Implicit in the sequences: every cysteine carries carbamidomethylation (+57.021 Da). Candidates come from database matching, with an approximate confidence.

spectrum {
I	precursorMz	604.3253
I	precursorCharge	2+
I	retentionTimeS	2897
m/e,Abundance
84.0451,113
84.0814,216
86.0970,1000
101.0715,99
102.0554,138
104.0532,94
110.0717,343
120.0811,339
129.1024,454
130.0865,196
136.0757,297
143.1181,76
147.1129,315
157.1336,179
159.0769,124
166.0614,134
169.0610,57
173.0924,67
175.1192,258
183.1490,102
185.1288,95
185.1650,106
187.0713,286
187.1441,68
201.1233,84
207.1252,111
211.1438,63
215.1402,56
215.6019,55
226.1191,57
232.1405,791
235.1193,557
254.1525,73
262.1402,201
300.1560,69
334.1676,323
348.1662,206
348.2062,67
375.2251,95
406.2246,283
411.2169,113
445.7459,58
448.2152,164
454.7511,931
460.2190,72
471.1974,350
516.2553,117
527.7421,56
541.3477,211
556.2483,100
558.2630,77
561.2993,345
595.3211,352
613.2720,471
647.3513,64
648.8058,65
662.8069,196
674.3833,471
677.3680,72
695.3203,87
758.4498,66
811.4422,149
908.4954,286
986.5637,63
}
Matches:
#1 EGLPHLITDGR (confidence 0.99)
Calculated monoisotopic mass: 1206.6357 Da | Mass error: +0.3 ppm | Intensity explained: 56% | Cleavages seen: 8 of 10 | Protein: Photosystem I reaction center subunit III (psaF, D1J7A8) | Residues: 122-132 | Neutral mass: 1206.636 Da
Labelled peaks:
- 86.0970: imm L/I
- 454.7511: y_8^2
- 232.1405: y_2
- 235.1193: int(PH)
- 674.3833: y_6
- 595.3211: precursor-H2O^2
- 561.2993: y_5
- 110.0717: imm H
- 908.4954: y_8
- 187.0713: b_2
- 406.2246: y_7^2
- 175.1192: y_1
- 448.2152: y_4
- 811.4422: y_7
- 102.0554: a_1
- 159.0769: a_2
- 516.2553: b_5-H2O
- 84.0451: imm E-H2O
- 207.1252: int(PH-CO)
- 183.1490: int(LP-CO)
- 300.1560: b_3
- 187.1441: int(IT-CO)
- 647.3513: b_6
- 211.1438: int(LP)
- 445.7459: y_8-H2O^2
- 169.0610: b_2-H2O
- 215.1402: int(IT)

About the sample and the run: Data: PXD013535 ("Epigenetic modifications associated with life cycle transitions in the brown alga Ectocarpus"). The sample analysed here came from Ectocarpus siliculosus. Conditions of this sample: strain: Ec32; material: histones from isolated nuclei; extract: acid-extracted histones, SDS-PAGE gel band, protease digest. Protein digestion was performed with trypsin. The instrument was Q Exactive HF-X, and the fragmentation method was HCD.